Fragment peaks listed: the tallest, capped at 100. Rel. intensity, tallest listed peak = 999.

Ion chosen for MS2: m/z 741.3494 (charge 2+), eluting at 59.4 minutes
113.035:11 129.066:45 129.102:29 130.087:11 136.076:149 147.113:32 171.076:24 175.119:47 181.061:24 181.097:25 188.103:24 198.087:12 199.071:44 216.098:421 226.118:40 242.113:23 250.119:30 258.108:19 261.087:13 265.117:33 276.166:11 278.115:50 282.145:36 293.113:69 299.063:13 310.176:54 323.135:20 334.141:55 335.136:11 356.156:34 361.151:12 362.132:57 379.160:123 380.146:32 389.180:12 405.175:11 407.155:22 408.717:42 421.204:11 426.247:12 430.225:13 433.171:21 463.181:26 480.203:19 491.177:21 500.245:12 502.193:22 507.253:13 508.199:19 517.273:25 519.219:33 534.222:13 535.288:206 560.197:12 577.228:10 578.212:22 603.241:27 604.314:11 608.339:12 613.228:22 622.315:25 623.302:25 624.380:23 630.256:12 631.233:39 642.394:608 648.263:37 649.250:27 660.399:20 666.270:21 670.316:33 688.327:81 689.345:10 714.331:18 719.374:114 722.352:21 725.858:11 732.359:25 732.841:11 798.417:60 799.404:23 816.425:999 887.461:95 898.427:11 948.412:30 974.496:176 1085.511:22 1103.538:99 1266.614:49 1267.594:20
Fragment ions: y1-H2O 129.102 | y1-NH3 130.087 | Y immonium 136.076 | y1 147.113 | a2 188.103 | b2-H2O 198.087 | b2-NH3 199.071 | b2 216.098 | int(PQ) 226.118 | int(NY-CO) 250.119 | int(YE-CO) 265.117 | int(NY) 278.115 | int(PPS) 282.145 | int(YE) 293.113 | y2 310.176 | b3-H2O 361.151 | b3-NH3 362.132 | b3 379.160 | int(YES) 380.146 | int(PQY) 389.180 | int(NYE) 407.155 | y7(2+) 408.717 | y3-NH3 421.204 | b4-NH3 491.177 | int(PPSPQ) 507.253 | b4 508.199 | y4-H2O 517.273 | y4 535.288 | b5-H2O 577.228 | b5-NH3 578.212 | y5-H2O 604.314 | y5 622.315 | b6-H2O 648.263 | b6-NH3 649.250 | b6 666.270 | int(PPSPQY) 670.316 | y6 719.374 | prec-NH3(2+) 732.841 | y7-H2O 798.417 | y7-NH3 799.404 | y7 816.425 | y8 887.461 | y9 974.496 | y10 1103.538 | y11 1266.614
Putative IDs:
1) TNYESAPPSPQYK (99%)
Mods: none | Calculated mass: 1480.6834 Da | Bond coverage: 10 of 12 | From protein: Gamma-glutamylcyclotransferase (GGCT, O75223) | Position in protein: 128-140 | Measured neutral mass: 1480.684 Da

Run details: Sample species: Homo sapiens. Fragmentation used: HCD.